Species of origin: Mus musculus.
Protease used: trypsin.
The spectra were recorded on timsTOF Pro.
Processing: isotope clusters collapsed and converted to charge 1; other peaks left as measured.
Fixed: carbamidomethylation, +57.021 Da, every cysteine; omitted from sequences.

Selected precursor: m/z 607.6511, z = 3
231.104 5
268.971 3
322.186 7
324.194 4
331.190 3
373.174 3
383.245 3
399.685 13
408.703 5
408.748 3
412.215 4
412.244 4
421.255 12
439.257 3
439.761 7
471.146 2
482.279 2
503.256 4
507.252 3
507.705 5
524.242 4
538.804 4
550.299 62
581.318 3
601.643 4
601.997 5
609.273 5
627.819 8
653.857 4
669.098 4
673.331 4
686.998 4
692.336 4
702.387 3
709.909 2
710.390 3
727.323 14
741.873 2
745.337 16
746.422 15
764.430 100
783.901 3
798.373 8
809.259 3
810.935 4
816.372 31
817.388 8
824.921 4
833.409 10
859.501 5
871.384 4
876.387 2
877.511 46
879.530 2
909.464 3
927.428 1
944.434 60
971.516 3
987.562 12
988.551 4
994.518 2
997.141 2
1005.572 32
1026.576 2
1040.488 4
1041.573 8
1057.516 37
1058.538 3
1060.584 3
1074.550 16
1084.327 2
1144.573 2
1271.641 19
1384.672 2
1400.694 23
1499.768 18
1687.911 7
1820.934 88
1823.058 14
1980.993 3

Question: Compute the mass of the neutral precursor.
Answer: 1819.931 Da, calculated as (m/z − 1.00728) × 3.

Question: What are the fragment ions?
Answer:
- 322.186: y2
- 421.255: y3
- 550.299: y4
- 764.430: y5
- 877.511: y6
- 439.257: y6²⁺
- 1005.572: y7
- 538.804: y8²⁺
- 653.857: y10²⁺
- 745.337: b6
- 373.174: b6²⁺
- 816.372: b7
- 944.434: b8
- 1057.516: b9
- 1271.641: b10
- 1400.694: b11
- 1499.768: b12
- 746.422: y5-H2O
- 859.501: y6-H2O
- 987.562: y7-H2O
- 988.551: y7-NH3
- 727.323: b6-H2O
- 798.373: b7-H2O
- 399.685: b7-H2O²⁺
- 1040.488: b9-NH3
- 627.819: b10-NH3²⁺
- 692.336: b11-NH3²⁺
- 741.873: b12-NH3²⁺
- 601.643: prec-H2O³⁺
- 1820.934: prec

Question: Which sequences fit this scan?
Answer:
1. KQEEETAQLK[+86.0368]EVFR (0.90)

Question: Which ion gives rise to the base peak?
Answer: The ion y5 accounts for m/z 764.430: the last 5 residues (KEVFR), charge 1+.